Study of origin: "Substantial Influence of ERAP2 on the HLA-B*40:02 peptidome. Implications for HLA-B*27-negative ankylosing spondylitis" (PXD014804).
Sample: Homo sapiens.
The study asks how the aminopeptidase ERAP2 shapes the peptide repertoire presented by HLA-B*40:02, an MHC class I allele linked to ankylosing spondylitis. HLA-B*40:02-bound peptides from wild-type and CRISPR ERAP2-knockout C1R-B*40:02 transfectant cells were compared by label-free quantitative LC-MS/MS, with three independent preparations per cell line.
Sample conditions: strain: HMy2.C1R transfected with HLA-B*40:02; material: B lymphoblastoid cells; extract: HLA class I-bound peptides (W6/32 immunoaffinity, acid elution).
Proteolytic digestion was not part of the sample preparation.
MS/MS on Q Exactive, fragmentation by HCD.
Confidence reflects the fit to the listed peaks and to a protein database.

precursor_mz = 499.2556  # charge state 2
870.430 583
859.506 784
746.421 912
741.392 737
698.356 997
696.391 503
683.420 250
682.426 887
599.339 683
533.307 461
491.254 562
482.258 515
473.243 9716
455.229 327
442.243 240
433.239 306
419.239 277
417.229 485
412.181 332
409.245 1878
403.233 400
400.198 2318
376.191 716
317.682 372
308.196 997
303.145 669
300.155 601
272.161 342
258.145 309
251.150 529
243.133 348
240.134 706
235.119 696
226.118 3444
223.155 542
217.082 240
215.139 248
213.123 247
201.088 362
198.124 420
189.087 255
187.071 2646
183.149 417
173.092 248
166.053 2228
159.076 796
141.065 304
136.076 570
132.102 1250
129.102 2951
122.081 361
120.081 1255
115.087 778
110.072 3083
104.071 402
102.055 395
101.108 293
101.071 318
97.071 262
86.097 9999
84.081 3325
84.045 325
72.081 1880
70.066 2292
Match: GEIPQPPLM[Oxidation], 0.99
PTMs: oxidation on M9
Calculated mass: 996.4950 Da
Matched intensity: 54%
Backbone bonds with an ion: 5 of 8
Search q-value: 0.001
Protein's organism: Homo sapiens
What each peak is: immonium L/I at 86.097 | y4 at 473.243 | internal PQ at 226.118 | b2 at 187.071 | immonium P at 70.066 | y1 at 166.053 | y4-CH4SO at 409.245 | y6 at 698.356 | internal PPL at 308.196 | a2 at 159.076 | y3 at 376.191 | b3 at 300.155 | internal PQPPL at 533.307 | internal PQ-CO at 198.124 | immonium E at 102.055 | internal EI at 243.133 | a3 at 272.161 | y4-H2O at 455.229 | immonium E-H2O at 84.045 | immonium Q at 101.071 | y2-CH4SO at 215.139
Another precursor seems to contribute: KELEVPHF, 2+, precursor 499.77. Ions: b2 at 258.145 | y2 at 303.145 | y3 at 400.198 | b5 at 599.339 | b6 at 696.391 | y6 at 741.392 | y7 at 870.430